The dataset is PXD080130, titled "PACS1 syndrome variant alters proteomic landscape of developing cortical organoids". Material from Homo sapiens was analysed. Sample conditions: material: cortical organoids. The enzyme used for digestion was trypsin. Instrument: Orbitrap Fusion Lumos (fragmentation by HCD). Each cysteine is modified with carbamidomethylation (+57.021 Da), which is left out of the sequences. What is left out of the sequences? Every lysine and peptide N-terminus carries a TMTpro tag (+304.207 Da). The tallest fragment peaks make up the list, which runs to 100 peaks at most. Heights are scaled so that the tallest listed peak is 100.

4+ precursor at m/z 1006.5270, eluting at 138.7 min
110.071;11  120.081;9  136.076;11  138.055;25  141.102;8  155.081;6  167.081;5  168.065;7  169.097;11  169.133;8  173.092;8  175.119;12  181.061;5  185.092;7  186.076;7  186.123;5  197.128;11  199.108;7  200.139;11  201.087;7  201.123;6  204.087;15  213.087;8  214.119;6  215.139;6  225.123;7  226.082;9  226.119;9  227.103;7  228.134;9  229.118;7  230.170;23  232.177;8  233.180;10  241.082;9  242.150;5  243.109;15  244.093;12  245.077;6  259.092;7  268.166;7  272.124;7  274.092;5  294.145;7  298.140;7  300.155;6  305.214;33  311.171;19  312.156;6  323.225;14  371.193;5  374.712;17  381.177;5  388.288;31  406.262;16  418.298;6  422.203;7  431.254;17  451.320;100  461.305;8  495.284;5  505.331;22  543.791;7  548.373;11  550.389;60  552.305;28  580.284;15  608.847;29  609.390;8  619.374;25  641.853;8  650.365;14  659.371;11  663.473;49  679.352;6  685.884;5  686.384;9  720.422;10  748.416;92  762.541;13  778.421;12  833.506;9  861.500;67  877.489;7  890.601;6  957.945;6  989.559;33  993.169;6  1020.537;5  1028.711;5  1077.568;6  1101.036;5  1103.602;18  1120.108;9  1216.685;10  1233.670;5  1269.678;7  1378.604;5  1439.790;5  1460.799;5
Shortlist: {"TVNELQNLTAAEVVVPRDQT[Phospho]PDENDQVIVK": "85%", "TVNELQNLT[Phospho]AAEVVVPRDQTPDENDQVIVK": "10%"}
Modified residues: phosphorylation on T20
Precursor error: -1.7 ppm
From protein: Insulin-like growth factor 2 mRNA-binding protein 1 (IGF2BP1, Q9NZI8)
Position in protein: 509-538
Protein's organism: Homo sapiens
Observed mass: 4022.079 Da
Order not shown by the fragments: T9-T20, P21-D25
Peak labels for the first candidate: 272.124 is int. AAE, 300.155 is int. AEV, 305.214 is tag ion, 371.193 is int. ELQ, 406.262 is b1+, 451.320 is y1+, 505.331 is b2+, 550.389 is y2+, 619.374 is b3+, 663.473 is y3+, 720.422 is a4+, 748.416 is b4+, 762.541 is y4+, 833.506 is a5+, 861.500 is b5+, 890.601 is y5+, 989.559 is b6+, 1020.537 is y15-H3PO4++, 1103.602 is b7+, 1216.685 is b8+, 1233.670 is y19-H3PO4++, 1460.799 is y10+